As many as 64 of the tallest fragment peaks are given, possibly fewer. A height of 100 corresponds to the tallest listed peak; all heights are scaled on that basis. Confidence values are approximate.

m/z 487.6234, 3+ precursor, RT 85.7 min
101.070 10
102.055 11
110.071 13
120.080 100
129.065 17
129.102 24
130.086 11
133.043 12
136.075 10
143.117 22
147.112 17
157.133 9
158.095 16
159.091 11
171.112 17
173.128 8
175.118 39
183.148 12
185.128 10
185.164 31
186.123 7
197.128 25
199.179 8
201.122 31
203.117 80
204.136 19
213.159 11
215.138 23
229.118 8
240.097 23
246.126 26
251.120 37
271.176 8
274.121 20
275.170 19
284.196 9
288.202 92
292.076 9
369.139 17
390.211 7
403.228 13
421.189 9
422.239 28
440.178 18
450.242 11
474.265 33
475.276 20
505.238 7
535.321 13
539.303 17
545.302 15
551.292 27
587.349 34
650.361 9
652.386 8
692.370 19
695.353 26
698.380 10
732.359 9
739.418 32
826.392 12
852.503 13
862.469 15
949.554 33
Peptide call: VLAVEPLSINLHR
Confidence: strong
Modifications: none | Error: -1.9 ppm | Share of listed intensity explained: 18% | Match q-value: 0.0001
Identified fragments:
| m/z | ion |
|---|---|
| 175.118 | y_1 +R |
| 539.303 | y_4 +NLH |
| 652.386 | y_5 +I |
| 739.418 | y_6 +S |
| 852.503 | y_7 +L |
| 949.554 | y_8 +P |
| 475.276 | y_8 2+ |
| 213.159 | b_2 +VL |
| 284.196 | b_3 +A |
| 185.164 | a_2 |
| 102.055 | Imm-E |
| 110.071 | Imm-H |
Further peaks fit a co-eluting peptide: FMC[+57.0215]IFAGK (2+, m/z 487.23): y_1 147.112, y_2 204.136, y_3 275.170, y_4 422.239, y_5 535.321, y_6 695.353, y_7 826.392

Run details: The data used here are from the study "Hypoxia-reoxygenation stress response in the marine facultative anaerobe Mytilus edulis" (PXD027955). Sample source (organism): Mytilus edulis. The sample: material: digestive gland mitochondria; extract: phosphoprotein enrichment; treatment: hypoxia-reoxygenation (10 min anoxia, 15 min reoxygenation). For digestion, trypsin was used. Recorded on Q Exactive.